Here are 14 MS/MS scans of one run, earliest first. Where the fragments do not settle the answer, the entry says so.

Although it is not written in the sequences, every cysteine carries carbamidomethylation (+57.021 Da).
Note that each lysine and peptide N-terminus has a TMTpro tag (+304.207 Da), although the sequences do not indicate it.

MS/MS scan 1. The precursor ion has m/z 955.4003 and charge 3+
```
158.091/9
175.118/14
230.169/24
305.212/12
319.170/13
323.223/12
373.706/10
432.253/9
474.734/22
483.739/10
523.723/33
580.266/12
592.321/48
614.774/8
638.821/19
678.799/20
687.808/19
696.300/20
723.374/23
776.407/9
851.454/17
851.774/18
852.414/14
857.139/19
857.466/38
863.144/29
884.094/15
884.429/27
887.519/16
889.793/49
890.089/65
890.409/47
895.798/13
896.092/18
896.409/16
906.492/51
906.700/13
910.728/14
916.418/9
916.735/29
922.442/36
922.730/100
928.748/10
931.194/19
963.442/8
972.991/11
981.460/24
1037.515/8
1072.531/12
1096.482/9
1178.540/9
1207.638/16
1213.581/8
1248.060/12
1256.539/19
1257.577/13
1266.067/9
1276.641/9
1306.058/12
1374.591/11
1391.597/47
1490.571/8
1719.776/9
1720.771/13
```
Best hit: S[+79.9663]RSESDLSQPES[+79.9663]DEEGYALSGR at M+1 - possible; or SRS[+79.9663]ESDLSQPES[+79.9663]DEEGYALSGR at M+1 - unlikely
Peak annotations, taking the likeliest candidate: 158.091 (y1-NH3), 175.118 (y1), 305.212 (cleaved tag), 319.170 (y3), 373.706 (b4-H3PO4^2+), 432.253 (y4), 474.734 (b6-H3PO4^2+), 523.723 (b6^2+), 580.266 (b7^2+), 614.774 (b8-H2O^2+), 638.821 (b9-H3PO4^2+), 678.799 (b9-H2O^2+), 687.808 (b9^2+), 696.300 (y13-H3PO4^2+), 723.374 (y7), 852.414 (y8), 963.442 (y9-H2O), 981.460 (y9), 1096.482 (y10), 1276.641 (b9-H3PO4), 1391.597 (y13-H3PO4), 1719.776 (y16-H3PO4), 1720.771 (y16-H3PO4 13C)

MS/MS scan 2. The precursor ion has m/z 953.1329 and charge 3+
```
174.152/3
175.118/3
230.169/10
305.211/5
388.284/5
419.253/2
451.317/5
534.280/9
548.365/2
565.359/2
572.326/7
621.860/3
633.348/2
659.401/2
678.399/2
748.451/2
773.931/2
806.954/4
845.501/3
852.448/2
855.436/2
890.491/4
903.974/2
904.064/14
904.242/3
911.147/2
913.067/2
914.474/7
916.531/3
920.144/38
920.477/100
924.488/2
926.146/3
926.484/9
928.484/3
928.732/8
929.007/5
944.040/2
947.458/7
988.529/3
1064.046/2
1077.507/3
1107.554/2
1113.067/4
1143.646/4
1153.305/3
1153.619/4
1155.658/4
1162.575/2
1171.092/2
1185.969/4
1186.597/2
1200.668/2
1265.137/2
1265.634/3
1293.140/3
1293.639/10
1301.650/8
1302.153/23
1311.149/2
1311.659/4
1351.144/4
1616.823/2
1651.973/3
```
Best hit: NDVGGGGSES[+79.9663]QELVPRPGGNNK at M+1 - probable; or NDVGGGGS[+79.9663]ESQELVPRPGGNNK at M+1 - unlikely
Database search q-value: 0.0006; Protein: Smad nuclear-interacting protein 1 (SNIP1, Q8TAD8)
Peak annotations, taking the likeliest candidate: 305.211 (cleaved tag), 419.253 (b1), 451.317 (y1), 534.280 (b2), 565.359 (y2), 572.326 (y8^2+), 621.860 (y9^2+), 633.348 (b3), 678.399 (y10^2+), 806.954 (y12^2+), 890.491 (y6), 920.144 (p-H3PO4^3+), 920.477 (p-H3PO4^3+ 13C), 1077.507 (b9), 1113.067 (y20-H3PO4^2+), 1143.646 (y8)

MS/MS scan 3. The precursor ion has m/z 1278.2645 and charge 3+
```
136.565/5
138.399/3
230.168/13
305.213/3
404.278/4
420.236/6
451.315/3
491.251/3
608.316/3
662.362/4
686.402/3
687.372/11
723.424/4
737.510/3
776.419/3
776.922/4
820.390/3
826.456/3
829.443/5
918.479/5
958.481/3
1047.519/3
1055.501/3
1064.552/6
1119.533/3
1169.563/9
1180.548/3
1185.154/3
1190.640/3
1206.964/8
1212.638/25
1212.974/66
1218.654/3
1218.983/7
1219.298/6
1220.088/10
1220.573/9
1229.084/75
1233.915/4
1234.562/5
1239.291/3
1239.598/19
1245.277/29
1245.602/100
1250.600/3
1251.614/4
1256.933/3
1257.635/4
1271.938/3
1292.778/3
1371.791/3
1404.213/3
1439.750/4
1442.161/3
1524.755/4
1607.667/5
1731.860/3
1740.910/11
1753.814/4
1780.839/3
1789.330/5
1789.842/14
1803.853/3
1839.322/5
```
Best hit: VEEEQEADEEDVS[+79.9663]EEEAESKEGTNK at M+1 - probable
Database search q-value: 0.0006; Protein: Thioredoxin-related transmembrane protein 1 (TMX1, Q9H3N1)
Peak annotations: 305.213 (cleaved tag), 404.278 (b1), 451.315 (y1), 662.362 (b3), 686.402 (y7^2+), 723.424 (y4), 1119.533 (b7), 1234.562 (b8), 1250.600 (y17-H3PO4^2+), 1371.791 (y7), 1607.667 (b11)

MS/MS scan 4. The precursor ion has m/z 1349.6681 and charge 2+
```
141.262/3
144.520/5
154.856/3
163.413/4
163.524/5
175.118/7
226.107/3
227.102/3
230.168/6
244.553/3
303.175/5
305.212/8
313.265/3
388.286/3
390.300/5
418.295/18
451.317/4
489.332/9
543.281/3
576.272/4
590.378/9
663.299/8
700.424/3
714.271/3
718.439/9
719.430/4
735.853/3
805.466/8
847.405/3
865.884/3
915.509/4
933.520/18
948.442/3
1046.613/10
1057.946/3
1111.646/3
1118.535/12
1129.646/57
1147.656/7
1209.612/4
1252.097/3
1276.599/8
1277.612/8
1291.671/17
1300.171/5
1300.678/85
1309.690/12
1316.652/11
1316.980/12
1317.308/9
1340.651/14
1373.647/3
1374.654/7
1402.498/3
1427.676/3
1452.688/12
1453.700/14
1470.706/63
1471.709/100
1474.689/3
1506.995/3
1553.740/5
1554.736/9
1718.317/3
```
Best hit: IATQSQIT[+79.9663]PPGTPSSALSSGEQR at M+1 - confident
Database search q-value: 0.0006; Protein: Spindle and centriole-associated protein 1 (SPICE1, Q8N0Z3)
Peak annotations: 175.118 (y1), 303.175 (y2), 305.212 (cleaved tag), 390.300 (a1), 418.295 (b1), 489.332 (b2), 576.272 (y5), 590.378 (b3), 663.299 (y6), 700.424 (b4-H2O), 718.439 (b4), 735.853 (y15^2+), 805.466 (b5), 915.509 (b6-H2O), 933.520 (b6), 1046.613 (b7), 1118.535 (y11), 1129.646 (b8-H3PO4), 1209.612 (b8-H2O), 1276.599 (y13), 1277.612 (y13 13C), 1300.171 (p-H3PO4^2+), 1300.678 (p-H3PO4^2+ 13C), 1340.651 (p-NH3^2+), 1373.647 (y14), 1374.654 (y14 13C), 1452.688 (y15-H2O), 1453.700 (y15-H2O 13C), 1470.706 (y15), 1471.709 (y15 13C), 1553.740 (y16-H3PO4), 1554.736 (y16-H3PO4 13C)

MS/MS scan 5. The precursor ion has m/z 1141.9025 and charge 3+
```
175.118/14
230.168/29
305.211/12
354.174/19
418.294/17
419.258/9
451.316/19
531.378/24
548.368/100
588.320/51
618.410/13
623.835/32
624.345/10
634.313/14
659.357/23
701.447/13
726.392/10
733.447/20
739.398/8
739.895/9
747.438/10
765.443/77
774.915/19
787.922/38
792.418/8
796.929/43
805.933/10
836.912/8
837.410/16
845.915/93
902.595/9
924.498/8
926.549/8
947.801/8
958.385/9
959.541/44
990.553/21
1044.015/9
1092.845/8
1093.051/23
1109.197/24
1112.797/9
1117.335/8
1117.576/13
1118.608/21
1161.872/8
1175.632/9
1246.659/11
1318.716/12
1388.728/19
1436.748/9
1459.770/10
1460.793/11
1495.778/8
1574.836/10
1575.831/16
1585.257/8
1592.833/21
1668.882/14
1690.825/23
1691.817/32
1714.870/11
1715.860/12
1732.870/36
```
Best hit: LLSM[+15.9949]PGAQGAAAAGSEPPPATTS[+79.9663]PEGQPK at M+1 - likely; or LLSM[+15.9949]PGAQGAAAAGSEPPPAT[+79.9663]TSPEGQPK at M+1 - unlikely; or LLSM[+15.9949]PGAQGAAAAGSEPPPATT[+79.9663]SPEGQPK at M+1 - unlikely
Protein: Histone-lysine N-methyltransferase EHMT2 (EHMT2, Q96KQ7)
Peak annotations, taking the likeliest candidate: 305.211 (cleaved tag), 354.174 (PGAQ internal), 418.294 (b1), 451.316 (y1), 531.378 (b2), 548.368 (y2), 618.410 (b3), 701.447 (b4-CH4SO), 733.447 (y4), 747.438 (b4-H2O), 765.443 (b4), 796.929 (y13-H3PO4^2+), 836.912 (y13-H2O^2+), 837.410 (y13-H2O^2+ 13C), 845.915 (y13^2+), 926.549 (b7-CH4SO), 959.541 (y6), 990.553 (b7), 1118.608 (b8), 1175.632 (b9), 1246.659 (b10), 1459.770 (b13), 1592.833 (y13-H3PO4), 1668.882 (b16-CH4SO), 1690.825 (y13), 1691.817 (y13 13C), 1714.870 (b16-H2O), 1715.860 (b16-H2O 13C), 1732.870 (b16)

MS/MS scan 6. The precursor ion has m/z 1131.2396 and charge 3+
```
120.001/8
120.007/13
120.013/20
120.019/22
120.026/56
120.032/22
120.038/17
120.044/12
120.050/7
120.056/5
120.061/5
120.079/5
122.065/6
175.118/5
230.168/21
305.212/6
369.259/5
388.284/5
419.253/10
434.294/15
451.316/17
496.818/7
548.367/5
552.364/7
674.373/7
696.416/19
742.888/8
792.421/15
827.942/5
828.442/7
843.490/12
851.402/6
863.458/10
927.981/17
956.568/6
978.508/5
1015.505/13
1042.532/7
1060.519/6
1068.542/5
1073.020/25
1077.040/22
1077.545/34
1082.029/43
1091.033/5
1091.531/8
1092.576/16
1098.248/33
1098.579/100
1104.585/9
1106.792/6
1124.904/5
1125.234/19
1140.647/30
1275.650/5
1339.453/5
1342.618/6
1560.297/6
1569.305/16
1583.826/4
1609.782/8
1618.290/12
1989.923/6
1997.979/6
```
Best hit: NSESESNKVAAETQS[+79.9663]PSLFGSTK at M+1 - confident
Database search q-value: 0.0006; Protein: Nuclear pore complex protein Nup50 (NUP50, Q9UKX7)
Peak annotations: 120.079 (imm. F), 305.212 (cleaved tag), 419.253 (b1), 434.294 (y1-NH3), 451.316 (y1), 552.364 (y2), 696.416 (y4), 742.888 (b8^2+), 792.421 (b9^2+), 827.942 (b10^2+), 828.442 (b10^2+ 13C), 843.490 (y5), 851.402 (b5), 863.458 (b11^2+), 927.981 (b12^2+), 956.568 (y6), 978.508 (b13^2+), 1042.532 (b14^2+), 1077.040 (b15-H3PO4^2+), 1077.545 (b15-H3PO4^2+ 13C), 1098.248 (p-H3PO4^3+), 1098.579 (p-H3PO4^3+ 13C), 1124.904 (p-H2O^3+), 1125.234 (p-NH3^3+), 1140.647 (y8), 1583.826 (b9)

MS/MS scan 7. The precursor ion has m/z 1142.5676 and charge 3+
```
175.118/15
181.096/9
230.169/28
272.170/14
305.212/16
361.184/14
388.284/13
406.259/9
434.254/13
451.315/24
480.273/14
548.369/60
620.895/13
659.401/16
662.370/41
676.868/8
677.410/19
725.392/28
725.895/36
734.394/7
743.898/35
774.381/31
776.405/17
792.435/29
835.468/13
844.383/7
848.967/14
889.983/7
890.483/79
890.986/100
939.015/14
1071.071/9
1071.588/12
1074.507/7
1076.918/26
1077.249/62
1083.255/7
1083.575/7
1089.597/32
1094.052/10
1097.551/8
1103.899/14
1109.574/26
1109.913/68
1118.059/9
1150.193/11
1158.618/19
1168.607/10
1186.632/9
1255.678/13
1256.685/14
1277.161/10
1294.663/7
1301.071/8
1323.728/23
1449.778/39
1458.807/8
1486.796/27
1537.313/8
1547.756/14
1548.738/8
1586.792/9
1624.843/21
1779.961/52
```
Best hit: EVQDKDYPLT[+79.9663]PPPS[+79.9663]PTVDEPK at M+1 - probable
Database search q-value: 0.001
Peak annotations: 305.212 (cleaved tag), 406.259 (a1), 434.254 (b1), 451.315 (y1), 548.369 (y2), 659.401 (y3-H2O), 662.370 (b6^2+), 676.868 (y10-H3PO4^2+), 677.410 (y3), 725.392 (y11-H3PO4^2+), 725.895 (y11-H3PO4^2+ 13C), 743.898 (b7^2+), 774.381 (y11^2+), 776.405 (b4), 792.435 (y4), 848.967 (b9^2+), 890.483 (b10-H3PO4^2+), 890.986 (b10-H3PO4^2+ 13C), 939.015 (b11-H3PO4^2+), 1071.588 (y7-H2O), 1089.597 (y7), 1109.574 (p-H3PO4^3+), 1109.913 (p-H3PO4^3+ 13C), 1158.618 (y8-H3PO4), 1255.678 (y9-H3PO4), 1256.685 (y9-H3PO4 13C), 1323.728 (b6), 1449.778 (y11-H3PO4), 1486.796 (b7), 1547.756 (y11), 1779.961 (b10-H3PO4)

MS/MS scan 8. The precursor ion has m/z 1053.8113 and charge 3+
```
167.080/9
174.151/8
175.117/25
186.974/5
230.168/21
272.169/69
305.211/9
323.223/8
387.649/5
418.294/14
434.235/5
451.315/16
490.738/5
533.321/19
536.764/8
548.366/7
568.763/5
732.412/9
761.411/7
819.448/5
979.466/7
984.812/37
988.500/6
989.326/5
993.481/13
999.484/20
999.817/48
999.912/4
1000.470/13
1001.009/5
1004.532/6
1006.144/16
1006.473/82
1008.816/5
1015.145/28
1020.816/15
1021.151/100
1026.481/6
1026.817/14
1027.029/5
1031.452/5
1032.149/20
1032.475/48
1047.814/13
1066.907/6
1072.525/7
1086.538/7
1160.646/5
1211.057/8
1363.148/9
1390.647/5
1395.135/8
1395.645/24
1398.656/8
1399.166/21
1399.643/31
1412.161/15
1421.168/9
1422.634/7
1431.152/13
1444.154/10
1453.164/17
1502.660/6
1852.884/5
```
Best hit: LDAQSLNLSQEDFDRYM[+15.9949]SGQTS[+79.9663]PR at M+1 - possible; or LDAQSLNLSQEDFDRYM[+15.9949]S[+79.9663]GQTSPR at M+1 - unlikely; or LDAQSLNLS[+79.9663]QEDFDRYM[+15.9949]SGQTSPR at M+1 - unlikely; or LDAQSLNLSQEDFDRY[+79.9663]M[+15.9949]SGQTSPR at M+1 - unlikely
Peak annotations, taking the likeliest candidate: 175.117 (y1), 272.169 (y2), 305.211 (cleaved tag), 418.294 (b1), 533.321 (b2), 732.412 (b4), 819.448 (b5), 1020.816 (p-H3PO4^3+), 1021.151 (p-H3PO4^3+ 13C), 1032.149 (p-CH4SO^3+), 1032.475 (p-CH4SO^3+ 13C), 1047.814 (p-NH3^3+), 1395.135 (b22-H3PO4^2+), 1395.645 (b22-H3PO4^2+ 13C)

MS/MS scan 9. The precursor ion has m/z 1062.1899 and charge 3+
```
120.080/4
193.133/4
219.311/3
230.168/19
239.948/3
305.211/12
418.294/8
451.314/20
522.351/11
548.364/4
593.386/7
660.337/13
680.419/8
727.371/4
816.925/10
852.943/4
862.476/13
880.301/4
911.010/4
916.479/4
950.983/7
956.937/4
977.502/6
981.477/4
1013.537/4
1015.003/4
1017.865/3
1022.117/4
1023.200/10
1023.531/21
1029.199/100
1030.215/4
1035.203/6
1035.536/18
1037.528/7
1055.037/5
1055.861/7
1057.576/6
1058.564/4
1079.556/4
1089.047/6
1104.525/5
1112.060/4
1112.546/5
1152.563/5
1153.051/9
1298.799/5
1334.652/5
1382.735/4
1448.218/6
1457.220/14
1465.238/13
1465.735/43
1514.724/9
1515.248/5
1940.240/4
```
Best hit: LSELDDRADALQAGAS[+79.9663]QFETSAAK at M+2 - probable
Peak annotations: 120.080 (imm. F), 305.211 (cleaved tag), 418.294 (b1), 451.314 (y1), 522.351 (y2), 593.386 (y3), 660.337 (b9^2+), 680.419 (y4), 727.371 (y12-H3PO4^2+), 862.476 (b5), 977.502 (b6), 1057.576 (y7), 1112.060 (y19-H3PO4^2+), 1152.563 (b19-H3PO4^2+)

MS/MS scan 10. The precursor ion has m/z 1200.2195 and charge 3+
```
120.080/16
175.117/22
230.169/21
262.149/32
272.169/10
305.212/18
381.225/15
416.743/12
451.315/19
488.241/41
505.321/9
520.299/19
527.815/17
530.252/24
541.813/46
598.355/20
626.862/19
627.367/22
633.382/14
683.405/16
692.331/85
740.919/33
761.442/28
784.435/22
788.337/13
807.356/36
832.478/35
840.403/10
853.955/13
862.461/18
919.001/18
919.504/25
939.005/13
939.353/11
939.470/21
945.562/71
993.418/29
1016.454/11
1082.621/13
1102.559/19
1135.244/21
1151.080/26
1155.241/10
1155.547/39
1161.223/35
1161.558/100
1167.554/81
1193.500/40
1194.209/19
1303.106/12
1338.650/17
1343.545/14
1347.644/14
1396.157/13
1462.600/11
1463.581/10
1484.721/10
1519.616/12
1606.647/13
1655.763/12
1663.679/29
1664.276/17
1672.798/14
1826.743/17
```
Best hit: SQLQALHIGLDSSS[+79.9663]IGSGPGDAEADDGFPESR at M+1 - likely; or SQLQALHIGLDSS[+79.9663]SIGSGPGDAEADDGFPESR at M+1 - unlikely
Protein: Rho-associated protein kinase 2 (ROCK2, O75116)
Peak annotations, taking the likeliest candidate: 120.080 (imm. F), 175.117 (y1), 262.149 (y2), 305.212 (cleaved tag), 488.241 (y4), 520.299 (b2), 541.813 (b7^2+), 598.355 (b8^2+), 626.862 (b9^2+), 627.367 (b9^2+ 13C), 633.382 (b3), 683.405 (b10^2+), 692.331 (y6), 740.919 (b11^2+), 761.442 (b4), 784.435 (b12^2+), 807.356 (y7), 832.478 (b5), 862.461 (b14-H3PO4^2+), 919.001 (b15-H3PO4^2+), 919.504 (b15-H3PO4^2+ 13C), 945.562 (b6), 993.418 (y9), 1082.621 (b7), 1193.500 (y11), 1194.209 (p-NH3^3+), 1303.106 (b23^2+), 1396.157 (b25^2+), 1462.600 (y14), 1519.616 (y15), 1606.647 (y16), 1663.679 (y17)

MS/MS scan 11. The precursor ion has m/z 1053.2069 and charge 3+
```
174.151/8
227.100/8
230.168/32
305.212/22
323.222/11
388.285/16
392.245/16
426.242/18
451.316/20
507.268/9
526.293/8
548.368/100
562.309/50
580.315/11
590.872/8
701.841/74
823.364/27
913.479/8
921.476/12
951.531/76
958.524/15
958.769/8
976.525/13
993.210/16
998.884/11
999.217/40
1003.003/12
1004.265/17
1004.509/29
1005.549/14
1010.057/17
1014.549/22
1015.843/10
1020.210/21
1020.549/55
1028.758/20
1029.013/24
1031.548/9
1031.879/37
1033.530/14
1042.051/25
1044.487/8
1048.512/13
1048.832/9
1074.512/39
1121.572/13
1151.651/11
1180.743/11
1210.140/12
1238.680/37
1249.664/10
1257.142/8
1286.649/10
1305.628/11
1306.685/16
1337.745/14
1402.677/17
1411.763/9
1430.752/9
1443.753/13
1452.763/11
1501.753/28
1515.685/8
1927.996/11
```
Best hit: STS[+79.9663]PFGIPEEASEM[+15.9949]LEAKPK at M+1 - likely; or ST[+79.9663]SPFGIPEEASEM[+15.9949]LEAKPK at M+1 - unlikely
Protein: G-protein coupled receptor-associated sorting protein 2 (GPRASP2, Q96D09)
Peak annotations, taking the likeliest candidate: 305.212 (cleaved tag), 392.245 (b1), 451.316 (y1), 548.368 (y2), 562.309 (b3-H3PO4), 590.872 (y5^2+), 976.525 (b7-H3PO4), 1010.057 (y13-CH4SO^2+), 1020.210 (p-H3PO4^3+), 1020.549 (p-H3PO4^3+ 13C), 1031.548 (p-CH4SO^3+), 1031.879 (p-CH4SO^3+ 13C), 1033.530 (y13-NH3^2+), 1042.051 (y13^2+), 1074.512 (b7), 1180.743 (y5)

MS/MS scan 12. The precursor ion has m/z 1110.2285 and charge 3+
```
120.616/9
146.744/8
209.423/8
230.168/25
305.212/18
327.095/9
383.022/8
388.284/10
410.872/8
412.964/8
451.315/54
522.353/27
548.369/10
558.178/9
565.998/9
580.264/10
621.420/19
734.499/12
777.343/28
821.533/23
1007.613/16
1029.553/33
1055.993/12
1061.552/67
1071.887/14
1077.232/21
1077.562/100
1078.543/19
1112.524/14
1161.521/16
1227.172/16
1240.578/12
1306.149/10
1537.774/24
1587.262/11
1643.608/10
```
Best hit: CDAGS[+79.9663]PSKDSAAEENLWSLVAK at M+1 - likely; or CDAGS[+79.9663]PSKDSAAEEN[+0.9840]LWSLVAK - unlikely
Protein: Zinc finger BED domain-containing protein 4 (ZBED4, O75132)
Peak annotations, taking the likeliest candidate: 305.212 (cleaved tag), 451.315 (y1), 522.353 (y2), 580.264 (b2), 621.420 (y3), 734.499 (y4), 777.343 (b5-H3PO4), 821.533 (y5), 1007.613 (y6), 1077.232 (p-H3PO4^3+), 1077.562 (p-H3PO4^3+ 13C), 1227.172 (y17^2+)

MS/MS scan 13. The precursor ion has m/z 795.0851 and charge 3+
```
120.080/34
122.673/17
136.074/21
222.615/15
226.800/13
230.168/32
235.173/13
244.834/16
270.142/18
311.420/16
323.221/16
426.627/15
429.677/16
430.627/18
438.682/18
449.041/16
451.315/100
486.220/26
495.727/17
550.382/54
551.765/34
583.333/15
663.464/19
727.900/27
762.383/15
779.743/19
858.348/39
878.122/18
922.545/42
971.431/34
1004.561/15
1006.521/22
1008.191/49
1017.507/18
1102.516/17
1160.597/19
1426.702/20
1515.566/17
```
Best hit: S[+79.9663]SSETILSSLAGSDIVK at M+1 - unlikely; or SSS[+79.9663]ETILSSLAGSDIVK at M+1 - unlikely; or SS[+79.9663]SETILSSLAGSDIVK at M+1 - unlikely
Protein: Cerebellar degeneration-related protein 2 (CDR2, Q01850)
Peak annotations, taking the likeliest candidate: 451.315 (y1), 550.382 (y2), 663.464 (y3), 858.348 (b5-H2O), 922.545 (y6), 971.431 (b6-H2O), 1102.516 (b7)

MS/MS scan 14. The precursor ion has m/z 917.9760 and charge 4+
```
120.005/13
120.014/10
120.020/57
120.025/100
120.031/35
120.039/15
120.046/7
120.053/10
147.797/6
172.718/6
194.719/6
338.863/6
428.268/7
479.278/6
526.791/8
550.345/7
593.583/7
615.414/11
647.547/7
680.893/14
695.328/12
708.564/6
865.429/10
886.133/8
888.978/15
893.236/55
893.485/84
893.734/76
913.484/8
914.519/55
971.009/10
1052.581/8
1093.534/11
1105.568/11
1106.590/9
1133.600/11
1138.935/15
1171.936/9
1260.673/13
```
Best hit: DMGSVALDAGTAKDSLS[+79.9663]PVLHPSDLILTR at M+1 - possible; or DMGSVALDAGTAKDS[+79.9663]LSPVLHPSDLILTR at M+1 - unlikely
Peak annotations, taking the likeliest candidate: 615.414 (y5), 680.893 (y12^2+), 695.328 (b4), 865.429 (b6), 893.236 (p-H3PO4^4+), 893.485 (p-H3PO4^4+ 13C), 893.734 (p-H3PO4^4+ 13C2), 913.484 (b13^2+), 914.519 (y8), 971.009 (b14^2+), 1093.534 (b8), 1105.568 (b17-H3PO4^2+)

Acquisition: The study covers Homo sapiens and Bos taurus. Experimental condition: strain: Expi293; material: cell line tryptic peptides; treatment: pooled quench conditions; extract: phosphopeptide enriched (Zr IMAC); pooled channels: Tris, hydroxylamine, methylamine quench. Protein cleavage by trypsin. Spectra were acquired by HCD fragmentation; the instrument was Orbitrap Ascend.